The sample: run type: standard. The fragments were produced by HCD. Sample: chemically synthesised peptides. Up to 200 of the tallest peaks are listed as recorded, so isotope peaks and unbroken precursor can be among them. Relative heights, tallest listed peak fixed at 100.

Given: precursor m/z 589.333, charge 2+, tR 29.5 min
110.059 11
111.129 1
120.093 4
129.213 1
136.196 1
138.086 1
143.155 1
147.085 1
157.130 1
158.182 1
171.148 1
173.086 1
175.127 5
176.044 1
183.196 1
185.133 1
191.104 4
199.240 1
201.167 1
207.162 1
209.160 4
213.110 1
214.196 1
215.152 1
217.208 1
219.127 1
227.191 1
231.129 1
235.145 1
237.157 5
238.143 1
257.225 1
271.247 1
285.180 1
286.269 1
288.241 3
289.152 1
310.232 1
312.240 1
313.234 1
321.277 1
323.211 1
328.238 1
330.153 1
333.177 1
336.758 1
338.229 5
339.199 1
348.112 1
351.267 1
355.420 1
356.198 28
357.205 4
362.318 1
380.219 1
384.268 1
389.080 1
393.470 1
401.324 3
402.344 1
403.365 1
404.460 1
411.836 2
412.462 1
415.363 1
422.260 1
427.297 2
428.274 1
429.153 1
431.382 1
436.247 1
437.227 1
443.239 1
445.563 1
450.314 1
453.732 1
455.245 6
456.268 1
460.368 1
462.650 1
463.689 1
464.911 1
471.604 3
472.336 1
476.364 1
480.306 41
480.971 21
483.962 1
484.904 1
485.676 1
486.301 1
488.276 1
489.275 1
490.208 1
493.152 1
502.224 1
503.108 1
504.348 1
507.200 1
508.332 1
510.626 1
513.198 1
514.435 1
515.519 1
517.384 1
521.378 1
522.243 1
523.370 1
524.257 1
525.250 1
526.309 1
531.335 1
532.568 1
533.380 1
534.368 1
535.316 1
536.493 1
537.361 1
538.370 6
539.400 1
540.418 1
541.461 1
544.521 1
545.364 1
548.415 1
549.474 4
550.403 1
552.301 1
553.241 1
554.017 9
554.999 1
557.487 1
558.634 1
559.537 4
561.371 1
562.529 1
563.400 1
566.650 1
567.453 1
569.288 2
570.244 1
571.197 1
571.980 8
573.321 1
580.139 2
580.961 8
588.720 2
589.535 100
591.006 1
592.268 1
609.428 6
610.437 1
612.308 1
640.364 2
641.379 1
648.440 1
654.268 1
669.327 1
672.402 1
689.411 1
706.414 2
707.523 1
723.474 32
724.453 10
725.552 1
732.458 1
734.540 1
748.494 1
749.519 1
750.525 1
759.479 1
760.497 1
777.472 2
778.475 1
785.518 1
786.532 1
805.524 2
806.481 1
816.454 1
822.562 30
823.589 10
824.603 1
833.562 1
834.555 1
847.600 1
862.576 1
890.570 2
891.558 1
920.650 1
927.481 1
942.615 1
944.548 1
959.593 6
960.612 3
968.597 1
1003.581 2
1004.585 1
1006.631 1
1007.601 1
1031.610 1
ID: AFHVNAHLIR
P(correct): 60%
Next best: something else (prob. 40%)
Precursor neutral mass: 1176.651 Da
Assigned peaks: b4 (455.245), b5 (569.288), b4-H2O (437.227)